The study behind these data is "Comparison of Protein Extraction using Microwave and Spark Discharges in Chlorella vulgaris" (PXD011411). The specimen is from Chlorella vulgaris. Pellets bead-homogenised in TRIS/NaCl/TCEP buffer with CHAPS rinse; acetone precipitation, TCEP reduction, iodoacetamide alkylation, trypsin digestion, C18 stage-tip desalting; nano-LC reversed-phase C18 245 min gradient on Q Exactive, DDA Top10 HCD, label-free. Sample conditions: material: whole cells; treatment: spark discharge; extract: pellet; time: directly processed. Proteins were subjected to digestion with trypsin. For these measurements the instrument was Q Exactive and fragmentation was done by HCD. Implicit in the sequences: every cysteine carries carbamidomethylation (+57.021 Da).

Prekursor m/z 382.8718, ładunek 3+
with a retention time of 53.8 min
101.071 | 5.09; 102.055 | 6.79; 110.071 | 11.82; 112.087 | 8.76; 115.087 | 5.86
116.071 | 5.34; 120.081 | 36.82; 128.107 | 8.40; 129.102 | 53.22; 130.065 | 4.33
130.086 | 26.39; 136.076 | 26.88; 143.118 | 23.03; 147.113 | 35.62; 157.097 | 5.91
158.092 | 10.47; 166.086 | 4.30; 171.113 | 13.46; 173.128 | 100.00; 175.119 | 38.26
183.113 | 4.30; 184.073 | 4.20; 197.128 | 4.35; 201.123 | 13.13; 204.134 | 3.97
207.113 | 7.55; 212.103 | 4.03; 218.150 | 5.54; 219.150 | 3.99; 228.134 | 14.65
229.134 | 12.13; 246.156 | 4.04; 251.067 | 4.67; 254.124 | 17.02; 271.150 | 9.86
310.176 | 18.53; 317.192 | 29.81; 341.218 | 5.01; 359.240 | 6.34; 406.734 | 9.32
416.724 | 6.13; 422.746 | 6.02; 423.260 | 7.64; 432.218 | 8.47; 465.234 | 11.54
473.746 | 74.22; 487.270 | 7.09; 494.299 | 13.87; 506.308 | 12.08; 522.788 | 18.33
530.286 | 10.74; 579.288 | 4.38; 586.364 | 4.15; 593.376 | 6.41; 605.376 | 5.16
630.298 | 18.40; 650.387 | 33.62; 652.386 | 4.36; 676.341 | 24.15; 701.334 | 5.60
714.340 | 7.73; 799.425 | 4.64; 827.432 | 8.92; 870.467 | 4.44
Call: SLNRPFDAAR (prob. 99%)
Modified residues: none
Calculated mass: 1145.5942 Da
Mass error: -0.5 ppm
Intensity explained: 44%
Backbone bonds with an ion: 9 of 9
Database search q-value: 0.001
Source protein: Laccase (D9Q98_003623, A0A9D4YZ51)
Precursor neutral mass: 1145.594 Da
Order not shown by the fragments: none
Fragment matches:
112.087 → immonium R-NH3
120.081 → immonium F
158.092 → y1-NH3
173.128 → a2
175.119 → y1
183.113 → b2-H2O
201.123 → b2
228.134 → int(LN)
246.156 → y2
271.150 → int(NR)
317.192 → y3
416.724 → y7 2+
432.218 → y4
465.234 → y8-NH3 2+
473.746 → y8 2+
530.286 → y9 2+
579.288 → y5
676.341 → y6